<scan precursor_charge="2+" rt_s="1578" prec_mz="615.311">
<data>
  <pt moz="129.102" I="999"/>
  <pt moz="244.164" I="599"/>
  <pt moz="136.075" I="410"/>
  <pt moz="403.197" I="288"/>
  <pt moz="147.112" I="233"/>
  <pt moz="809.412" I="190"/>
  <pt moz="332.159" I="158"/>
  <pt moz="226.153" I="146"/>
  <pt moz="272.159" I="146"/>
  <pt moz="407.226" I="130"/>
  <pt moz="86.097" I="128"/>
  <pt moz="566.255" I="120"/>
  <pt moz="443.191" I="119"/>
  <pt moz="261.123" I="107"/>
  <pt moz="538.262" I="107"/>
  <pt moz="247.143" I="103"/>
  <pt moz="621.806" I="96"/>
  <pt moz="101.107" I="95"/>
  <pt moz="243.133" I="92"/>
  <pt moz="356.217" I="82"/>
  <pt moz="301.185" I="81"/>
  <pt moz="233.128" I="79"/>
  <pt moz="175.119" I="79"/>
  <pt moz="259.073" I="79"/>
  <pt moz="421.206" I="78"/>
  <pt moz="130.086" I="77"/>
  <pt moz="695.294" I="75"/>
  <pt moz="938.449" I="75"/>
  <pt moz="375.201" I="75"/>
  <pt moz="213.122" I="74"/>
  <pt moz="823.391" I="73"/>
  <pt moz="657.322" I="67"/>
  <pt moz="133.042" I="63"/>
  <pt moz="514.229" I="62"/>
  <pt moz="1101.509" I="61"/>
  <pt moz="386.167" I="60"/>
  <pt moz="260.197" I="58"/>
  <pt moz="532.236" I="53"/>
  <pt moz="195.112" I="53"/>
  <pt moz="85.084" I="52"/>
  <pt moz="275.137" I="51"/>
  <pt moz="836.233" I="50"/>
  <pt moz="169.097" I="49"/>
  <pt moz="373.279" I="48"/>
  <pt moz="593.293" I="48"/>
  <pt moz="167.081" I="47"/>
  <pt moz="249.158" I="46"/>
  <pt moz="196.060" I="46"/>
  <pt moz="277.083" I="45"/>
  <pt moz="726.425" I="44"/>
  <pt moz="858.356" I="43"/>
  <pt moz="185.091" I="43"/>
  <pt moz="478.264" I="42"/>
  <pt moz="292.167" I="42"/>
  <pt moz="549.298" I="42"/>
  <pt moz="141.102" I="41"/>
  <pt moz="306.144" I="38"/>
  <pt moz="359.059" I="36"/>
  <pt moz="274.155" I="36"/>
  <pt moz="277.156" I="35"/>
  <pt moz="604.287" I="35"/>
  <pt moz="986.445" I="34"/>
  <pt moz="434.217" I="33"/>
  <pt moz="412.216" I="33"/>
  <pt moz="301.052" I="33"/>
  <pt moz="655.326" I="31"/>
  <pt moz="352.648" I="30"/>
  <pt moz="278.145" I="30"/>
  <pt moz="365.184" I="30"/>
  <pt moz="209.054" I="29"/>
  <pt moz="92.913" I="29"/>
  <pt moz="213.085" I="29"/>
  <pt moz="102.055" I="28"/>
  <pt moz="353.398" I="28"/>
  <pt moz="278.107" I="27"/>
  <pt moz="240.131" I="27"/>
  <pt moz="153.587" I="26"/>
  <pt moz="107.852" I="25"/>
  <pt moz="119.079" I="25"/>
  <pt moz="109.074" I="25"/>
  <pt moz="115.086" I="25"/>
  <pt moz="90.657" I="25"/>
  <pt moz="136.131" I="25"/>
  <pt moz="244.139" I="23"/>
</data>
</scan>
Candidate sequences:
  KYEPYAAYPK (confident)
Mods: none
Chemical formula: C60H84N12O16
Theoretical neutral mass: 1228.6128 Da
Intensity explained: 56%
Bond coverage: 8 of 9
Species: Nitrospira moscoviensis
Precursor neutral mass: 1228.607 Da
Annotation: 129.10 is y1-18; 244.16 is y2; 136.08 is imm. Y; 403.20 is b3-18; 147.11 is y1; 809.41 is y7; 332.16 is b5-18(2+); 226.15 is y2-18; 407.23 is y3; 566.26 is internal PYAAY; 101.11 is a1; 421.21 is b3; 130.09 is y1-17; 938.45 is y8; 823.39 is b7; 1101.51 is y9; 275.14 is b2-17; 478.26 is y4; 292.17 is b2; 549.30 is y5; 306.14 is internal YAA; 274.16 is b2-18; 986.45 is b8; 102.06 is imm. E

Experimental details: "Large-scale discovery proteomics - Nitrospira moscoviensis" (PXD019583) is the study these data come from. Origin (species): Nitrospira moscoviensis. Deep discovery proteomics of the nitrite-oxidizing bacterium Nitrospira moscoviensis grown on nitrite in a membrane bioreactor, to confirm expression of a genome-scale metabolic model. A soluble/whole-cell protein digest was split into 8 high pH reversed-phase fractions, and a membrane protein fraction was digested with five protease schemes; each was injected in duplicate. Recorded for this sample: run type: fraction series; strain: M-1; genome: NZ_CP011801.1; material: cells; medium: NOB mineral salts medium with nitrite; setting: membrane bioreactor, steady state; extract: soluble protein fraction, high pH reversed-phase fractionated; fraction: high pH fraction 3. Enzyme: trypsin. The peptides were measured on Q Exactive.